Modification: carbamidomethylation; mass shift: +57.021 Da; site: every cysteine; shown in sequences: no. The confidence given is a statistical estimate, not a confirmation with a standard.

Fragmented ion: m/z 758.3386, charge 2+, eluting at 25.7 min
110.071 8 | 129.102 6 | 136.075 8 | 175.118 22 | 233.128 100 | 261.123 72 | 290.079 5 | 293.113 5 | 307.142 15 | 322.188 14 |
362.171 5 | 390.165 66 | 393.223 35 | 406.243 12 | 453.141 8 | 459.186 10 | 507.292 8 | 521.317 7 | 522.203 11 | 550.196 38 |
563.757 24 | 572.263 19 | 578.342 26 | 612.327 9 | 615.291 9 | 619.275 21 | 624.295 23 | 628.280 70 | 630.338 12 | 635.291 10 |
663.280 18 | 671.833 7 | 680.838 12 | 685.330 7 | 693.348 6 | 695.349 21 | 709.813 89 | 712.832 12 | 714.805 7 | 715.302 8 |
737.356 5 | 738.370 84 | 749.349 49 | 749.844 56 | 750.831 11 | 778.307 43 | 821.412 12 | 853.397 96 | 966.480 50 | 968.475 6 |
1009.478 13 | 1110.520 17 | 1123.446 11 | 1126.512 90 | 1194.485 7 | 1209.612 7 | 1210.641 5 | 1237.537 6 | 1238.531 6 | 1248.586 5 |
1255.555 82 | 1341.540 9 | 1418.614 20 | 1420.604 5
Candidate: PYECIDCGKAFR - 0.99
PTMs: only the fixed ones
Formula: C65H98N18O20S2
Intensity explained: 73%
Bonds covered: 11 of 11
Neutral mass: 1514.663 Da
Peak identities: y1 +R at 175.118 | y2 +F at 322.188 | y3 +A at 393.223 | y4 +K at 521.317 | y5 +G at 578.342 | y6 +C at 738.370 | y7 +D at 853.397 | y8 +I at 966.480 | y9 +C at 1126.512 | y9^2+ at 563.757 | y10 +E at 1255.555 | y10^2+ at 628.280 | y11 +Y at 1418.614 | y11^2+ at 709.813 | b2 +PY at 261.123 | b3 +E at 390.165 | b4 +C at 550.196 | b5 +I at 663.280 | b6 +D at 778.307 | b9 +CGK at 1123.446 | b10 +A at 1194.485 | y10-18 at 1237.537 | y10-17 at 1238.531 | y10-18^2+ at 619.275 | a2 at 233.128 | a3 at 362.171 | a4 at 522.203 | int(EC) at 290.079 | int(YE) at 293.113 | int(YEC) at 453.141 | immonium Y at 136.075

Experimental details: Sample conditions: run type: standard. The experiment used HCD for fragmentation. The peptides are synthetic standards.